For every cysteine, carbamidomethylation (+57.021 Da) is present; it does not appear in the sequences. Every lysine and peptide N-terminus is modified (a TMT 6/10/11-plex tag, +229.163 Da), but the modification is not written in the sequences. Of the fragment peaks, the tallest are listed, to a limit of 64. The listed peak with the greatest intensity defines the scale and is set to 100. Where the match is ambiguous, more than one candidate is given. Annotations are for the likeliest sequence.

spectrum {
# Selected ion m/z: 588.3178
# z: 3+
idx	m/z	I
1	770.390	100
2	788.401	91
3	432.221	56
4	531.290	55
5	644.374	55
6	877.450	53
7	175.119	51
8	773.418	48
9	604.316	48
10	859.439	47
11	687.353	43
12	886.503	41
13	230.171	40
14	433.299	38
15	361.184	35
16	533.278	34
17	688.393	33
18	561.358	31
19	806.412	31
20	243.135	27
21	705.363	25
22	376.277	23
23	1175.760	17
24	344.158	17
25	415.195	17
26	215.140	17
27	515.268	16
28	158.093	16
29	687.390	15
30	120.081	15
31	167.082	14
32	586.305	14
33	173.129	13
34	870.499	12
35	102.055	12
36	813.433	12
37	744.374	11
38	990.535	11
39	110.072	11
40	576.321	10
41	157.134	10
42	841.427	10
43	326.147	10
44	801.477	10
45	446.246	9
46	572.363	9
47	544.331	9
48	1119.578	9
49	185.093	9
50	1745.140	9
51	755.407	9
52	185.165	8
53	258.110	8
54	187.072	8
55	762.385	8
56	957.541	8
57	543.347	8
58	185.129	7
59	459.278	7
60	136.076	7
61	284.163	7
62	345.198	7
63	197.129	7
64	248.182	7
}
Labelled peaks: 175.119 y1 +R, 361.184 y3 +GE, 432.221 y4 +A, 531.290 y5 +V, 644.374 y6 +L, 773.418 y7 +E, 886.503 y8 +L, 957.541 y9 +A, 345.198 b1 +D, 446.246 b2 +T, 533.278 b3 +S, 604.316 b4 +A, 705.363 b5 +T, 806.412 b6 +T, 877.450 b7 +A, 990.535 b8 +L, 1119.578 b9 +E, 158.093 y1-NH3, 344.158 y3-NH3, 415.195 y4-NH3, 755.407 y7-H2O, 515.268 b3-H2O, 586.305 b4-H2O, 687.353 b5-H2O, 788.401 b6-H2O, 859.439 b7-H2O, 576.321 a4, 157.134 AL-CO internal, 185.129 AL internal, 187.072 GE internal, 215.140 LE-CO internal, 243.135 LE internal, 258.110 AGE internal, 102.055 imm. E, 230.171 whole tag
Interpretation: DTSATTALELVAGER
Certainty: 99%
Modifications: only the fixed ones | Formula: C71[13C]4H128N19[15N]O28 | Theoretical neutral mass: 1761.9311 Da | Intensity explained: 68% | Backbone bonds with an ion: 13 of 14 | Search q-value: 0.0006 | Protein match: Structural maintenance of chromosomes protein 2 (SMC2, O95347) | Protein's organism: Homo sapiens | Measured neutral mass: 1761.932 Da | Order not fixed by the main ion series: G13-E14

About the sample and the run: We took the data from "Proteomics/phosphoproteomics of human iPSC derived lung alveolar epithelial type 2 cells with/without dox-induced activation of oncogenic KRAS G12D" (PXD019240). The material is from Homo sapiens. Sample details: strain: iPSC line with NKX2-1 GFP and SFTPC tdTomato reporters; material: iPSC-derived alveolar epithelial type 2 cells; genotype: doxycycline-inducible KRAS G12D in AAVS1; extract: whole proteome; tmt mix: doxycycline vs vehicle. The peptides come from proteins digested with trypsin. Tandem mass spectra were obtained on Q Exactive HF-X. Where isotope peaks gave a fragment's charge, it was converted to its singly charged m/z.